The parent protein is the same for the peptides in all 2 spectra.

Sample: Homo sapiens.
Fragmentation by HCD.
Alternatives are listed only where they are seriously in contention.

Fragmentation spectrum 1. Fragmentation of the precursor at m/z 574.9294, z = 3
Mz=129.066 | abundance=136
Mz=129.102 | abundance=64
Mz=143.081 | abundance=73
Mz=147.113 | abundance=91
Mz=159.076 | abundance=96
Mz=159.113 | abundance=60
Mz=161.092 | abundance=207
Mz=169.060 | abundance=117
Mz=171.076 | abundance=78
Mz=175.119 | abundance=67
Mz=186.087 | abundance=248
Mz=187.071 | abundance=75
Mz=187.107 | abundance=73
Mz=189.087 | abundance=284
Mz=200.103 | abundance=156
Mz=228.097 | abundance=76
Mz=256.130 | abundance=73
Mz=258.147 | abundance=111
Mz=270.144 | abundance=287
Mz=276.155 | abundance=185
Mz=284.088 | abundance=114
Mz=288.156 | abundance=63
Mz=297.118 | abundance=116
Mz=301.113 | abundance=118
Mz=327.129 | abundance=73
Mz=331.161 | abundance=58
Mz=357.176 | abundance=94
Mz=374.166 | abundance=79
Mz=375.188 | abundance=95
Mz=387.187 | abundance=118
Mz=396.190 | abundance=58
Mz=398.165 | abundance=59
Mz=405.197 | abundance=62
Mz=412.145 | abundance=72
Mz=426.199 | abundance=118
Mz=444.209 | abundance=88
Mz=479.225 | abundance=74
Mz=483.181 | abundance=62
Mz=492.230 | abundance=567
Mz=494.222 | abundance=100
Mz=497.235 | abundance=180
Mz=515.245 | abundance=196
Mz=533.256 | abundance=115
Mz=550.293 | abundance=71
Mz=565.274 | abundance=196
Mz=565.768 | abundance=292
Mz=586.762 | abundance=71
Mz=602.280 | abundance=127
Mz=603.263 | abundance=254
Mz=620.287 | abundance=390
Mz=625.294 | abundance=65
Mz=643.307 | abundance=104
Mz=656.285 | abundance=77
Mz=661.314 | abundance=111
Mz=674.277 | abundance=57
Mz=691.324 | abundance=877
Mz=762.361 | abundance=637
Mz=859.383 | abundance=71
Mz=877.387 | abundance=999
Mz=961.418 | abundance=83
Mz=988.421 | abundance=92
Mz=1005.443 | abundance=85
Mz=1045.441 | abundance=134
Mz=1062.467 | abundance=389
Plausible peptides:
1. TSVSSAQGQDAAQSEEK	0.99
Ions assigned: 877.387 = y8, 691.324 = y6, 762.361 = y7, 492.230 = y4, 620.287 = y5, 1062.467 = y10, 270.144 = b3-H2O, 189.087 = b2, 603.263 = y5-NH3, 186.087 = internal QG, 161.092 = a2, 515.245 = b6-H2O, 276.155 = y2, 200.103 = internal AQ, 1045.441 = y10-NH3, 602.280 = y5-H2O, 301.113 = internal GQD, 387.187 = y3-H2O, 533.256 = b6, 661.314 = b7, 258.147 = y2-H2O, 643.307 = b7-H2O, 494.222 = y9-H2O^2, 159.076 = internal SA, 375.188 = b4, 357.176 = b4-H2O, 988.421 = y9-NH3, 147.113 = y1, 444.209 = b5-H2O, 1005.443 = y9, 961.418 = b10, 374.166 = internal SSAQ, 171.076 = b2-H2O, 187.071 = internal DA, 187.107 = internal SV, 143.081 = internal AA, 586.762 = y11-H2O^2, 859.383 = y8-H2O, 129.102 = y1-H2O, 288.156 = b3, 405.197 = y3, 159.113 = internal SV-CO

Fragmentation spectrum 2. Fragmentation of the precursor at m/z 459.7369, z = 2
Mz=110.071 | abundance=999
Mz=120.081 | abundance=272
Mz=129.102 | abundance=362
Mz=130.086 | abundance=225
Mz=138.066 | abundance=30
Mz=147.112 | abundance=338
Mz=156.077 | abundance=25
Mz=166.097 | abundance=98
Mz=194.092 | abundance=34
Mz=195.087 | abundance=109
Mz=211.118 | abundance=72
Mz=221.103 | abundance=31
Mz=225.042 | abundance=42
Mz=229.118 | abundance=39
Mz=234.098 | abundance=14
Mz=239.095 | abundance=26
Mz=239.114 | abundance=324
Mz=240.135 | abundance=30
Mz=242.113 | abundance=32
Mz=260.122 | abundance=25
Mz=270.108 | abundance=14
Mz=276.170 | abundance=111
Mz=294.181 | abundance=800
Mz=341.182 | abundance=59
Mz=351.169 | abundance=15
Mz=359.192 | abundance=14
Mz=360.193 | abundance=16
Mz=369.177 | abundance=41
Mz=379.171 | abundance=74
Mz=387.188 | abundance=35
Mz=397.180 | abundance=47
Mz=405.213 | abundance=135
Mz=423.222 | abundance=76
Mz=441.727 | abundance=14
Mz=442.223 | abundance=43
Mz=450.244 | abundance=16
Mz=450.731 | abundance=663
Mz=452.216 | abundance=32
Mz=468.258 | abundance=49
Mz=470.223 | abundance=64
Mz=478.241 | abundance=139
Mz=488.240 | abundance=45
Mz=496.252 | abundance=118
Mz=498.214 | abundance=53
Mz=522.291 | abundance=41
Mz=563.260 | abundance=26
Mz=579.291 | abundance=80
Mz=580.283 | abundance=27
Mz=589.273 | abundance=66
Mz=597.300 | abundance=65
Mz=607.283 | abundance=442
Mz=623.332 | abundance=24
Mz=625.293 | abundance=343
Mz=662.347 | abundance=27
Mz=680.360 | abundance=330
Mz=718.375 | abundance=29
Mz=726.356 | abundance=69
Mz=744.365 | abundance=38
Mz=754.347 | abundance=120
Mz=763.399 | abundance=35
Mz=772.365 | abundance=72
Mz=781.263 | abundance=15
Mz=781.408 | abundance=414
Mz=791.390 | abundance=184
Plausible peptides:
1. HTGTVEFK	0.99
Ions assigned: 110.071 = imm(H), 294.181 = y2, 450.731 = precursor-H2O^2, 607.283 = b6-H2O, 781.408 = y7, 129.102 = y1-H2O, 625.293 = b6, 147.112 = y1, 680.360 = y6, 239.114 = b2, 120.081 = imm(F), 130.086 = y1-NH3, 478.241 = b5-H2O, 405.213 = y3-H2O, 754.347 = b7-H2O, 496.252 = b5, 276.170 = y2-H2O, 423.222 = y3, 379.171 = b4-H2O, 211.118 = a2, 772.365 = b7, 597.300 = a6, 468.258 = a5, 397.180 = b4, 522.291 = y4, 229.118 = internal VE, 744.365 = a7, 387.188 = internal GTVE, 763.399 = y7-H2O, 242.113 = internal TGT-H2O, 221.103 = b2-H2O, 662.347 = y6-H2O, 260.122 = internal TGT, 623.332 = y5, 359.192 = internal TGTV

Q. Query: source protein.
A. Cornulin (CRNN, Q9UBG3).

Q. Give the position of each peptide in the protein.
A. HTGTVEFK (65-72), TSVSSAQGQDAAQSEEK (462-478).

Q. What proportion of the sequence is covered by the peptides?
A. 5% coverage, from 25 of 495 residues.